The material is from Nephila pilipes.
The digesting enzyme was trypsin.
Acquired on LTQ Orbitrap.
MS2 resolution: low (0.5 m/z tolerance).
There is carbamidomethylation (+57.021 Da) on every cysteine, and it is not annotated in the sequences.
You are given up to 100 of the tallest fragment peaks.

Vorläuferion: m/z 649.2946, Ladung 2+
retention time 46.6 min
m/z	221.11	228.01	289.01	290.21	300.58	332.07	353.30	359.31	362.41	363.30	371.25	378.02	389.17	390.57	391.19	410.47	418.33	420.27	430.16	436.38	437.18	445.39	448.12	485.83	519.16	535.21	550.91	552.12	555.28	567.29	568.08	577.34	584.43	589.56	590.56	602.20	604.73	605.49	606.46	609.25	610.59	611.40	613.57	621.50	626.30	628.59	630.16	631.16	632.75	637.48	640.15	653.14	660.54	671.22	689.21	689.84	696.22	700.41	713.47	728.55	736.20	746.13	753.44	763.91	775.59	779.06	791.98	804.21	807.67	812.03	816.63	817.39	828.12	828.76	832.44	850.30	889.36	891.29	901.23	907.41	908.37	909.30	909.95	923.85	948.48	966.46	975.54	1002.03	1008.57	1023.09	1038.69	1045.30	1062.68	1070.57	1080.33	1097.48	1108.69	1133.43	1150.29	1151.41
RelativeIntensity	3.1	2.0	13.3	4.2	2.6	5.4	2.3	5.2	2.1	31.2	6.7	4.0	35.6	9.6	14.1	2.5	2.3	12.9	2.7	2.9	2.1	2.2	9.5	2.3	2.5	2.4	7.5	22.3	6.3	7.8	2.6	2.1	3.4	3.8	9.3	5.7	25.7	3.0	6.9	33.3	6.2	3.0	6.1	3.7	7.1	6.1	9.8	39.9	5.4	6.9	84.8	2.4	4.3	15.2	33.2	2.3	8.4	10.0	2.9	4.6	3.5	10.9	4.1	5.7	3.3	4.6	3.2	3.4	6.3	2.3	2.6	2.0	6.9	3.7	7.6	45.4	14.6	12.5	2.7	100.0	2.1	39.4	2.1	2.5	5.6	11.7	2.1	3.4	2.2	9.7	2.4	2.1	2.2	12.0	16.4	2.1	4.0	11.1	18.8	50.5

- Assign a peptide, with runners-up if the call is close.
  {"GIGYGPGSGYGGGAGA": "very strong, 99%"}

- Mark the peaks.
  m/z 332.07: y5+
m/z 389.17: y6+
m/z 552.12: y7+
m/z 609.25: y8+
m/z 696.22: y9+
m/z 850.30: y11+
m/z 907.41: y12+
m/z 1070.57: y13+
m/z 228.01: b3+
m/z 391.19: b4+
m/z 448.12: b5+
m/z 602.20: b7+
m/z 689.21: b8+
m/z 746.13: b9+
m/z 909.30: b10+
m/z 966.46: b11+
m/z 1080.33: b13+
m/z 1151.41: b14+
m/z 889.36: y12-H2O+
m/z 430.16: b5-H2O+
m/z 671.22: b8-H2O+
m/z 891.29: b10-H2O+
m/z 1133.43: b14-H2O+
m/z 420.27: a5+
m/z 640.15: prec-H2O++
m/z 908.37: y12+ 13C

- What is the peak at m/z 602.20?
  Peak at m/z 602.20, assigned b7+: the first 7 residues (GIGYGPG), charge 1+.

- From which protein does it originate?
  Major ampullate spidroin 3B variant 1 (MaSp3B1, A0A8X6QY90), residues 216 to 231.

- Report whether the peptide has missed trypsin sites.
  There are none.